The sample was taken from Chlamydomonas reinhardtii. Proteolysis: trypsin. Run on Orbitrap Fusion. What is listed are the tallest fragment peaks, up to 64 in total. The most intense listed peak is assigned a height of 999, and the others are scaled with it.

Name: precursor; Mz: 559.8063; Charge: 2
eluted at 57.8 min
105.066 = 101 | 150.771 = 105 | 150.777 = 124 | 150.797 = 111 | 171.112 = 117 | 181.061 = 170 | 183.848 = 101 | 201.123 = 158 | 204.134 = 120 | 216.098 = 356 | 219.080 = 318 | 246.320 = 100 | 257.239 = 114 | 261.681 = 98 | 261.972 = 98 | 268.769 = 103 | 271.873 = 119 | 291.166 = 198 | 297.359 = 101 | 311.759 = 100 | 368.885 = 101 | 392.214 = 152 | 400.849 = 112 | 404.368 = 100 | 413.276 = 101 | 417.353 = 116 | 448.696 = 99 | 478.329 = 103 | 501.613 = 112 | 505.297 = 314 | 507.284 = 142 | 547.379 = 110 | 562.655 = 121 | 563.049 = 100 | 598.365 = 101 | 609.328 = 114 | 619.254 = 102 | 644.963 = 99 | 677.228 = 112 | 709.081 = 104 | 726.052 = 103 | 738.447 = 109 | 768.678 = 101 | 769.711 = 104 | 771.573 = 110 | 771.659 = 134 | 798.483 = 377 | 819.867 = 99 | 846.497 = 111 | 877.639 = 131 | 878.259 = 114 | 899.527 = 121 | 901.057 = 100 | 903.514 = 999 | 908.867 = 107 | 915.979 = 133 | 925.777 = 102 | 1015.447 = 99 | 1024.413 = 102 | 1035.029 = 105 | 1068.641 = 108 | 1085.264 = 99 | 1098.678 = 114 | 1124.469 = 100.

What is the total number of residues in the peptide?
Length: 11 residues.

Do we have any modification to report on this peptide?
Negative.

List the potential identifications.
SQGDLLLTSGK
Posterior probability: 99%
Alternative assignments: none

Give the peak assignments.
903.514  y9
216.098  b2
505.297  y5
291.166  y3
392.214  y4
507.284  y10-H2O++
204.134  y2
846.497  y8